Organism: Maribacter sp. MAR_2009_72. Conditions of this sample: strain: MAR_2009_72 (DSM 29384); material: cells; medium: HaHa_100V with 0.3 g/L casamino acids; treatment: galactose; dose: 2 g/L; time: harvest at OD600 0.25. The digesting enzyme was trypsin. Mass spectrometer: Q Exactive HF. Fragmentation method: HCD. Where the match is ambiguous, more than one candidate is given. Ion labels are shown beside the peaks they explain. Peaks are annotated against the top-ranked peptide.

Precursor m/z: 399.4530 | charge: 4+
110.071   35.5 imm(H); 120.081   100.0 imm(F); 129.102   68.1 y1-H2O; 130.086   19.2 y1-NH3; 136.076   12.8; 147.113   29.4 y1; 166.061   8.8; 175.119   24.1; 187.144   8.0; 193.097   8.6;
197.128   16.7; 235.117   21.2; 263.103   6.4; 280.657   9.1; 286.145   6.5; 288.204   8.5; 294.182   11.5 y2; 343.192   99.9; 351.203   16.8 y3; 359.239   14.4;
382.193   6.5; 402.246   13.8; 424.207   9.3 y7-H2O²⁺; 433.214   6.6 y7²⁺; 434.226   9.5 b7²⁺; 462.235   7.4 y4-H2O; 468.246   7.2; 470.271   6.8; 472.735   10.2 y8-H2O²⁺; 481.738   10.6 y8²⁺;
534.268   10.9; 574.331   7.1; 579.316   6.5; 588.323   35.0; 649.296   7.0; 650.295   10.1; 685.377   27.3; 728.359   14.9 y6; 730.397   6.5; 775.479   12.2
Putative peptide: IKDFEPHTFEGFK (prob. 0.99)
Elemental formula: C76H107N17O21; Calculated mass: 1593.7827 Da; Intensity explained: 46%